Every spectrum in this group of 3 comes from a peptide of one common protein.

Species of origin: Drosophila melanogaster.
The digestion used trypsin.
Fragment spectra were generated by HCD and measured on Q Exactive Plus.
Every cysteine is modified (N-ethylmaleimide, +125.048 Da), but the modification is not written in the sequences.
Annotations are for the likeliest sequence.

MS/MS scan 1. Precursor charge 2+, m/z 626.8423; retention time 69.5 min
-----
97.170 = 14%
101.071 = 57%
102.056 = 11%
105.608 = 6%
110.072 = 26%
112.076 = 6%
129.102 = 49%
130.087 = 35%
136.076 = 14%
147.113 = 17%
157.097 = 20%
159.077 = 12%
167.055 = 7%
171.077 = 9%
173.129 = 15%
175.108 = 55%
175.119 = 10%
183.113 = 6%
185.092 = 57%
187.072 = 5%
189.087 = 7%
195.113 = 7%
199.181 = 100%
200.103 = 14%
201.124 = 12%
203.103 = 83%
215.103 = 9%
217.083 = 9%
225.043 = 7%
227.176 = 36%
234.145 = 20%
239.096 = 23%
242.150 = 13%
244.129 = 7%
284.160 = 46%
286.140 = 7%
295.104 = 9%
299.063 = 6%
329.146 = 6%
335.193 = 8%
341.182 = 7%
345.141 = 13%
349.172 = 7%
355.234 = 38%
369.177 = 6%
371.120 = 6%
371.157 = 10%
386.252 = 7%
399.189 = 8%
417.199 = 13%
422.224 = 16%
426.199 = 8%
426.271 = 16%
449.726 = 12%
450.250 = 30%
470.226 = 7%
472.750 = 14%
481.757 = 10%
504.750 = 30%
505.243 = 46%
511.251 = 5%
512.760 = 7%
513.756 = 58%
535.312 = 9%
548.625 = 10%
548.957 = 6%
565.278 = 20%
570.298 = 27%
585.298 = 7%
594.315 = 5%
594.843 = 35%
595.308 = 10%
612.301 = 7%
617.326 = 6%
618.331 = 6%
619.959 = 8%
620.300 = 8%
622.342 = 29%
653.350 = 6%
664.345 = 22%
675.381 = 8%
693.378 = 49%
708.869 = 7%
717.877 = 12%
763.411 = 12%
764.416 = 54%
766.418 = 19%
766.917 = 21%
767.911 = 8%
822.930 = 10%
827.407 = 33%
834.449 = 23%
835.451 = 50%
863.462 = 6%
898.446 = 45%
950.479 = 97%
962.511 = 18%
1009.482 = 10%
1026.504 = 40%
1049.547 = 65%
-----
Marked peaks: 147.113 is y1; 450.250 is y3; 565.278 is y4; 664.345 is y5; 827.407 is y6; 898.446 is y7; 449.726 is y7 2+; 1026.504 is y8; 513.756 is y8 2+; 570.298 is y9 2+; 227.176 is b2; 355.234 is b3; 426.271 is b4; 129.102 is y1-H2O; 130.087 is y1-NH3; 386.252 is y3-CH4SO; 763.411 is y6-CH4SO; 834.449 is y7-CH4SO; 962.511 is y8-CH4SO; 1009.482 is y8-NH3; 481.757 is y8-CH4SO 2+; 504.750 is y8-H2O 2+; 505.243 is y8-NH3 2+; 199.181 is a2; 594.843 is p-CH4SO 2+; 618.331 is p-NH3 2+; 101.071 is imm(Q); 136.076 is imm(Y)
Matches:
* LIQAYVDM[+15.9949]RK | 0.99

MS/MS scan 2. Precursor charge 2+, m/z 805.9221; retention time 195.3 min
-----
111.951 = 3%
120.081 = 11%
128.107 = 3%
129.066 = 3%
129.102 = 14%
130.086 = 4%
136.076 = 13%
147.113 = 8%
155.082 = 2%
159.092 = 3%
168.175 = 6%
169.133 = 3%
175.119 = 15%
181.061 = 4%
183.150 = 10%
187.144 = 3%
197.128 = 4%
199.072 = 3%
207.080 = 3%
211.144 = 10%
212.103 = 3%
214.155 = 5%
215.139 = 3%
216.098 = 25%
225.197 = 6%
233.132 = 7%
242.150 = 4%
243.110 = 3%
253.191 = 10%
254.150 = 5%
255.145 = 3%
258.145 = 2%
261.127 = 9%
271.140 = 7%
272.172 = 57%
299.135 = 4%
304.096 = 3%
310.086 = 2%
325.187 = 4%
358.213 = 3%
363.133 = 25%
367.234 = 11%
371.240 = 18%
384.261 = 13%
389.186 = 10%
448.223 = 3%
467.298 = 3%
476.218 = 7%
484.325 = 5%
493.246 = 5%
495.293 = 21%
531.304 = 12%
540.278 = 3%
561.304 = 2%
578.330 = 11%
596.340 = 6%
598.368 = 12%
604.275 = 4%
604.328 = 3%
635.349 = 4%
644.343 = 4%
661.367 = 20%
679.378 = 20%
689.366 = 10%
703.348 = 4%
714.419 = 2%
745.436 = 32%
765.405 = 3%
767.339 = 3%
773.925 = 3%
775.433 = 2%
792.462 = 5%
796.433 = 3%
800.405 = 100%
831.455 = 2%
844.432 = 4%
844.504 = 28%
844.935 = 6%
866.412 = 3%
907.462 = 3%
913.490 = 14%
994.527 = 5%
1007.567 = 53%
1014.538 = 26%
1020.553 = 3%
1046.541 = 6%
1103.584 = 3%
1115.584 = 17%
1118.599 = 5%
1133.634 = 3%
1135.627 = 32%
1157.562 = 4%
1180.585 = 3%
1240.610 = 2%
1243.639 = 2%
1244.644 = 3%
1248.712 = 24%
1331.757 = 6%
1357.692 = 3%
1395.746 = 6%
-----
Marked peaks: 175.119 is y1; 272.172 is y2; 371.240 is y3; 484.325 is y4; 598.368 is y5; 745.436 is y6; 844.504 is y7; 1007.567 is y8; 1135.627 is y9; 1248.712 is y10; 1395.746 is y11; 216.098 is b2; 363.133 is b3; 476.218 is b4; 604.275 is b5; 767.339 is b6; 866.412 is b7; 1240.610 is b10; 255.145 is y2-NH3; 467.298 is y4-NH3; 1118.599 is y9-NH3; 1331.757 is y11-CH4SO; 199.072 is b2-NH3; 299.135 is b3-CH4SO; 540.278 is b5-CH4SO; 448.223 is a4; 773.925 is p-CH4SO 2+; 169.133 is VP-CO internal; 197.128 is VP internal; 214.155 is LQ-CO internal; 233.132 is M[+15.9949]L-CO internal; 242.150 is LQ internal; 261.127 is M[+15.9949]L internal; 389.186 is QM[+15.9949]L internal; 120.081 is imm(F); 136.076 is imm(Y)
Matches:
* SQM[+15.9949]LQYVFNLVPR | 0.99

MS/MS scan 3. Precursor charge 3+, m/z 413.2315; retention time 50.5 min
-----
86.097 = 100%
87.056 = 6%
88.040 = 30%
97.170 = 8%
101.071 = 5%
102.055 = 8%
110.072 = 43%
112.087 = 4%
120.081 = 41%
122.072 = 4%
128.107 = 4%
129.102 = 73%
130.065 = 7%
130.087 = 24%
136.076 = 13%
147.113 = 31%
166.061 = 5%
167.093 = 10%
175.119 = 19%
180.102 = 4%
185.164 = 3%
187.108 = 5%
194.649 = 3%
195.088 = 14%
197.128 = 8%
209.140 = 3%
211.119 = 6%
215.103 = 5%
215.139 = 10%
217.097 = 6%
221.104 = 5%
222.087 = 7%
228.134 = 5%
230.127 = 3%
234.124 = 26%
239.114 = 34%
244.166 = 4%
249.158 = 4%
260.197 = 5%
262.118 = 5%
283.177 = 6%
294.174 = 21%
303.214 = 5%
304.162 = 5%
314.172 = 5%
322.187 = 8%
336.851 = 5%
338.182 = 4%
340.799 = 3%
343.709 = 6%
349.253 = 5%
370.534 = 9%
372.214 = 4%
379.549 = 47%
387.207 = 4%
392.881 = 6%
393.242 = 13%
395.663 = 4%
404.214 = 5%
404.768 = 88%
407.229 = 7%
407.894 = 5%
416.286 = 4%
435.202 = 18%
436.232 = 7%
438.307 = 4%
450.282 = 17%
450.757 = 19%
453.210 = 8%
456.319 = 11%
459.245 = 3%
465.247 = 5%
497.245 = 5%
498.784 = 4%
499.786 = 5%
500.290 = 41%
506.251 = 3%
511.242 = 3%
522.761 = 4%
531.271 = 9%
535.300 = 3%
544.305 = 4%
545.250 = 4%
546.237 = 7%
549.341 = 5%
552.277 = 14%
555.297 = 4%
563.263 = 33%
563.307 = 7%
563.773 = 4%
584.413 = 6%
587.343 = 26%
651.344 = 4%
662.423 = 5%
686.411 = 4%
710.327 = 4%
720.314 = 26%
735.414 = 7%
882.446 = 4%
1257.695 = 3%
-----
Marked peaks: 147.113 is y1; 303.214 is y2; 450.282 is y3; 587.343 is y4; 294.174 is y4 2+; 686.411 is y5; 343.709 is y5 2+; 393.242 is y6 2+; 450.757 is y7 2+; 500.290 is y8 2+; 379.549 is y9 3+; 239.114 is b2; 338.182 is b3; 453.210 is b4; 552.277 is b5; 651.344 is b6; 129.102 is y1-H2O; 130.087 is y1-NH3; 221.104 is b2-H2O; 435.202 is b4-H2O; 211.119 is a2; 407.229 is p-H2O 3+; 314.172 is VDV internal; 88.040 is imm(D); 110.072 is imm(H); 112.087 is imm(R-NH3); 120.081 is imm(F)
Matches:
* THVDVVHFRK | 0.99

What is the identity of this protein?
DNA replication licensing factor MCM4 (dpa, Q26454).

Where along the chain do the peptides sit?
THVDVVHFRK (417-426), SQMLQYVFNLVPR (519-531), LIQAYVDMRK (712-721).

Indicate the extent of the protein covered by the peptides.
33 of 866 residues (4%).